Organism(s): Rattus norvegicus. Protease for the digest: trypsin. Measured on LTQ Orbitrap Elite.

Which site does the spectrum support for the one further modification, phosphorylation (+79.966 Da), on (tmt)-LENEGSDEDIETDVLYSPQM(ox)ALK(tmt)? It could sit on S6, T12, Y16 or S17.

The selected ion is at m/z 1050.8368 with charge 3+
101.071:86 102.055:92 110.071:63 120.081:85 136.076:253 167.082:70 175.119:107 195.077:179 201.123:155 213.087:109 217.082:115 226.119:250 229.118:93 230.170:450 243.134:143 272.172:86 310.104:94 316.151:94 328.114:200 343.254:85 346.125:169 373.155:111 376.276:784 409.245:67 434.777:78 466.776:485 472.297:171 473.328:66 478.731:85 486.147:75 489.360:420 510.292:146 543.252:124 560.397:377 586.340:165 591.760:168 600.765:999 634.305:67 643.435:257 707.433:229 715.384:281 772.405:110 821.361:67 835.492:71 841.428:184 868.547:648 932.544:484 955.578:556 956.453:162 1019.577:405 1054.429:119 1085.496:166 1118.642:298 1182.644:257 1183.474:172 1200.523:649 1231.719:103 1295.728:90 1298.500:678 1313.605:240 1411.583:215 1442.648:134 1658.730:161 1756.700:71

Take b8 at 1183.474, b9 at 1298.500 and b10 at 1411.583: this evidence fits S6 and not T12. For y8 at 1182.644, b9 at 1298.500 and b10 at 1411.583, S6 gives a match and placement on Y16 gives none. The observation of y7 at 1019.577, y8 at 1182.644 and b9 at 1298.500 is consistent with S6 and inconsistent with S17. Site = S6; peptide = (tmt)-LENEGS(ph)DEDIETDVLYSPQM(ox)ALK(tmt).

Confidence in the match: very high
Ion assignments: 101.071: imm. Q, 102.055: imm. E, 136.076: imm. Y, 201.123: DI-CO internal, 217.082: TD internal, 226.119: PQ internal, 229.118: DI internal, 230.170: whole tag, 243.134: IE internal, 316.151: TDV internal, 328.114: ETD-H2O internal, 343.254: b1, 346.125: ETD internal, 373.155: PQM(ox) internal, 376.276: y1, 434.777: y6-CH4SO++, 466.776: y6++, 472.297: b2, 489.360: y2, 510.292: y7++, 560.397: y3, 586.340: b3, 643.435: y4-CH4SO, 707.433: y4, 715.384: b4, 772.405: b5, 835.492: y5, 841.428: b6-H3PO4, 868.547: y6-CH4SO, 932.544: y6, 955.578: y7-CH4SO, 956.453: b7-H3PO4, 1019.577: y7, 1054.429: b7, 1085.496: b8-H3PO4, 1118.642: y8-CH4SO, 1182.644: y8, 1183.474: b8, 1200.523: b9-H3PO4, 1231.719: y9-CH4SO, 1295.728: y9, 1298.500: b9, 1313.605: b10-H3PO4, 1411.583: b10, 1442.648: b11-H3PO4, 1658.730: b13-H3PO4, 1756.700: b13